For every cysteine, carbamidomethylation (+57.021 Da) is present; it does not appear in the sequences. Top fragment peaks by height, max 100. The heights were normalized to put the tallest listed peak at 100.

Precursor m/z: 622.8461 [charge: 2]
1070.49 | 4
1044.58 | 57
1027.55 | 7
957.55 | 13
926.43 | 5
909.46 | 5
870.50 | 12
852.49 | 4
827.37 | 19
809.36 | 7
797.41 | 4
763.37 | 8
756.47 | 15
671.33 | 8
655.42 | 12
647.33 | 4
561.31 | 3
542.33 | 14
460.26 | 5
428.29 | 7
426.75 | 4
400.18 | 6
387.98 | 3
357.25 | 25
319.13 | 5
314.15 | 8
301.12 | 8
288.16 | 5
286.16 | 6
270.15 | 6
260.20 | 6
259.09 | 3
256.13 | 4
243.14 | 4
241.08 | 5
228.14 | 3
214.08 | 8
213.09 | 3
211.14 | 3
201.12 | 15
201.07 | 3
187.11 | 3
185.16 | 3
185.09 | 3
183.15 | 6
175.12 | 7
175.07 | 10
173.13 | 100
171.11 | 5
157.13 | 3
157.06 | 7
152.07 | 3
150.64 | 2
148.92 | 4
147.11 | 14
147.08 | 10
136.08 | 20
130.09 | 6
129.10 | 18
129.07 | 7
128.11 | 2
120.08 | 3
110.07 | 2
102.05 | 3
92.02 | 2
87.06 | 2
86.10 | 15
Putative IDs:
- SISSNTINAPLK | 0.99
PTMs: none; Formula: C53H93N15O19; Monoisotopic mass: 1243.6772 Da; Error: +0.3 ppm; Intensity explained: 65%; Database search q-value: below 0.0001; Order not shown by the fragments: S1-I2
Marked peaks: 147.11: y1 +K, 260.20: y2 +L, 357.25: y3 +P, 428.29: y4 +A, 542.33: y5 +N, 655.42: y6 +I, 756.47: y7 +T, 870.50: y8 +N, 957.55: y9 +S, 1044.58: y10 +S, 201.12: b2 +SI, 288.16: b3 +S, 129.10: y1-H2O, 130.09: y1-NH3, 852.49: y8-H2O, 426.75: y8-H2O++, 1027.55: y10-NH3, 270.15: b3-H2O, 173.13: a2, 147.08: internal SS-CO, 157.06: internal SS-H2O, 175.07: internal SS, 183.15: internal PL-CO, 211.14: internal PL, 228.14: internal IN, 86.10: immonium L/I, 87.06: immonium N

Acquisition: Derived from Lathyrus oleraceus. Conditions of this sample: material: chloroplast membrane fraction; extract: sucrose gradient membrane fraction, in-gel tryptic digest. The digesting enzyme was trypsin. The instrument used was Orbitrap Eclipse.